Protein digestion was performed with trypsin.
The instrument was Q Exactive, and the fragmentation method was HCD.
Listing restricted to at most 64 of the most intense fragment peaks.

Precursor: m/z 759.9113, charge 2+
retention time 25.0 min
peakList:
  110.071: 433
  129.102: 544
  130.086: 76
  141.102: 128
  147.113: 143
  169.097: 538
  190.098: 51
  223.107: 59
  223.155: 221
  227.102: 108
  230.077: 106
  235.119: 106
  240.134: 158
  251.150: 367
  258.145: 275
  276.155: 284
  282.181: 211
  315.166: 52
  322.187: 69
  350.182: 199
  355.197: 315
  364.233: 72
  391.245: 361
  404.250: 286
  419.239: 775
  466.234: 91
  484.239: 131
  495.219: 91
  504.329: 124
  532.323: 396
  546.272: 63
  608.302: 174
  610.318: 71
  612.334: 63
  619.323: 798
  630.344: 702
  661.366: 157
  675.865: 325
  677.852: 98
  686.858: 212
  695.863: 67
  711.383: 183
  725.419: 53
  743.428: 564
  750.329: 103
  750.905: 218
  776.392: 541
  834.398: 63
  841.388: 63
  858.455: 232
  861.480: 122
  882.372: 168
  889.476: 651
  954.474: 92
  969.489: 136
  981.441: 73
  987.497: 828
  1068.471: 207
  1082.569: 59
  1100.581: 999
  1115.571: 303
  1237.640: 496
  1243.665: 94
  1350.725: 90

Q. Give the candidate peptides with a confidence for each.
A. PALHIEDLPEKEK (confidence 0.99)

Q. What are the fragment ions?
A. 1100.581 y9, 987.497 y8, 619.323 y10++, 419.239 b4, 630.344 y5, 889.476 b8, 743.428 y6, 129.102 y1-H2O, 776.392 b7, 169.097 b2, 1237.640 y10, 110.071 imm(H), 532.323 b5, 251.150 int. LH, 391.245 a4, 675.865 y11++, 355.197 int. PEK, 1115.571 b10, 404.250 y3, 276.155 y2, 258.145 y2-H2O, 858.455 y7, 223.155 int. LH-CO, 750.905 precursor-H2O++, 686.858 b12++, 282.181 b3, 711.383 y12++, 661.366 b6, 147.113 y1, 969.489 y8-H2O, 484.239 int. PEKE, 141.102 a2, 504.329 a5, 861.480 a8, 227.102 int. PE, 677.852 b12-H2O++, 1243.665 b11, 495.219 int. HIED, 1350.725 y11, 130.086 y1-NH3, 364.233 int. LHI, 610.318 y10-H2O++, 322.187 int. ALH, 612.334 y5-H2O, 1082.569 y9-H2O, 725.419 y6-H2O

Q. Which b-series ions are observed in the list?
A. b2, b3, b4, b5, b6, b7, b8, b10, b11 and b12.

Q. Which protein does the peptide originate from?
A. Guanine nucleotide-binding protein G(I)/G(S)/G(O) subunit gamma-11 (GNG11, P61952), residues 2 to 14.

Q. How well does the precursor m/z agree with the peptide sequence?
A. The mass error is -0.6 ppm, as the calculated m/z is 759.9118.

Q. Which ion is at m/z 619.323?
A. m/z 619.323: y10++, the last 10 residues (HIEDLPEKEK), charge 2+.